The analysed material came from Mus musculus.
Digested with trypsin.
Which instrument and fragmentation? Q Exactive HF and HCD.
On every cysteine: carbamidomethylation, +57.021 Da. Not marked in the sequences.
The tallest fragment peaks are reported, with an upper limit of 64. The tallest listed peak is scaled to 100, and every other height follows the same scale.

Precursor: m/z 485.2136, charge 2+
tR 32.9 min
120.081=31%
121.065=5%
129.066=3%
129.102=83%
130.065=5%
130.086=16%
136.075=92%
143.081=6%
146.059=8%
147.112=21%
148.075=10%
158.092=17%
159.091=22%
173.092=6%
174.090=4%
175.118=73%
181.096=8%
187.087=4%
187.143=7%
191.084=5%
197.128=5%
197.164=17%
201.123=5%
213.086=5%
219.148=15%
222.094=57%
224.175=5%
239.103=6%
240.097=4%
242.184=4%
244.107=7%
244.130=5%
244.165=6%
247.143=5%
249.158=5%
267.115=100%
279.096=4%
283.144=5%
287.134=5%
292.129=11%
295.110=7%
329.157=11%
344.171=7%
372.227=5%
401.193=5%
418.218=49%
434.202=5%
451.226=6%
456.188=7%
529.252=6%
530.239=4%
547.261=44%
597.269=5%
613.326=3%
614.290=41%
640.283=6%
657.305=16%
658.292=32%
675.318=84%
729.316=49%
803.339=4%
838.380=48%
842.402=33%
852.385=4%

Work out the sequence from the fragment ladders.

Precursor at m/z 485.2136 and 2+, hence neutral mass 968.413 Da.

y-ion series, C-terminus onward, starting at 19.018 (water plus a proton):
y1 175.118: +156.100 = R
y3 418.218: +243.100 = perhaps D + Q, or E + N, or G + W (order unknown)
y4 547.261: +129.043 = E
y5 675.318: +128.057 = Q
y6 838.380: +163.062 = Y
Gap between the last y ion and the whole peptide (MH+): 131.04 = M

The steps fix MYQE(243.100 Da)R, where a mass stands for residues that they leave open.

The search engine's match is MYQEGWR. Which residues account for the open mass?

GW accounts for the 243.100 gap (calc. 243.101).
Calculated mass 968.417 Da; observed 968.413 Da.

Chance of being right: 99%
Peak labels: {"136.075": "Y immonium", "158.092": "y1-17", "159.091": "W immonium", "175.118": "y1", "244.107": "internal GW", "267.115": "a2", "292.129": "internal YQ", "295.110": "b2", "329.157": "y5-18(2+)", "344.171": "y2-17", "401.193": "y3-17", "418.218": "y3", "529.252": "y4-18", "530.239": "y4-17", "547.261": "y4", "657.305": "y5-18", "658.292": "y5-17", "675.318": "y5", "838.380": "y6"}
Probably mixed in: KIDYFER, charge 2, m/z 485.75; its peaks: b2 242.184, y3 451.226, y4 614.290, y5 729.316, y6 842.402